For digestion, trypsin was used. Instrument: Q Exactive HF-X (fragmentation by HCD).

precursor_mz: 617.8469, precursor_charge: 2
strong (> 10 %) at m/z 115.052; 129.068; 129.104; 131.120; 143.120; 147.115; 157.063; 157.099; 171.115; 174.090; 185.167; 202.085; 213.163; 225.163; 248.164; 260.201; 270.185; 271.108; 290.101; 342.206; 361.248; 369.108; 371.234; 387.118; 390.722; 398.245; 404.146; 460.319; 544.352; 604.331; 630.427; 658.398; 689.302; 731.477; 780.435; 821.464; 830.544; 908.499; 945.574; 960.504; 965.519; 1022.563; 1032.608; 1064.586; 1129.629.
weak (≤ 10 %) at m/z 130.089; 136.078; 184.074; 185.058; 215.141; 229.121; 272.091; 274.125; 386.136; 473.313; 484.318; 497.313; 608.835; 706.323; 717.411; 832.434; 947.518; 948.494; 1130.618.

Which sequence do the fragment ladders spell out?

The precursor at m/z 617.8469 with charge 2+ has a neutral mass of 1233.679 Da.

y series | from C-terminus | start H2O + H+ (19.018):
y1 147.115: +128.097 = K
y2 260.201: +113.086 = L/I
y4 473.313: +213.112 = a gap that may be G + R, or N + V (this step gives no order)
y5 544.352: +71.039 = A
y6 658.398: +114.046 = N
y7 821.464: +163.066 = Y
y8 908.499: +87.035 = S
y9 965.519: +57.020 = G
y10 1064.586: +99.067 = V
From the last y ion up to MH+: 170.10 = a gap that may be A + V, or G + L/I (this step gives no order)

With a proton (1.007) as the starting point, the b ladder from the N-terminus reads:
b2 171.115: +170.108 = a gap that may be A + V, or G + L/I (this step gives no order)
b3 270.185: +99.070 = V

Together the steps give [170.108 Da]VGSYNA[213.112 Da]LK, with each open stretch written as its mass. L is written for L/I.

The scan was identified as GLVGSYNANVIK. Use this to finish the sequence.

170.108 = GL (calculated 170.106)
213.112 = NV (calculated 213.111)
The whole peptide comes to 1233.672 Da, against 1233.679 measured.

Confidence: fairly high, 90%
Ion assignments:
- y1, 147.115
- y2, 260.201
- y4, 473.313
- y5, 544.352
- y6, 658.398
- y7, 821.464
- y8, 908.499
- y9, 965.519
- y10, 1064.586
- b2, 171.115
- b3, 270.185
- y1-H2O, 129.104
- y1-NH3, 130.089
- y9-NH3, 948.494
- a2, 143.120
- int ANVI, 398.245
- immonium Y, 136.078
Likely interfering peptide: NSSDVTGIVLTK [z=2] - b2 202.085, y2 248.164, y3 361.248, b4 404.146, y4 460.319, y6 630.427, y7 731.477, y8 830.544, y9 945.574, y10 1032.608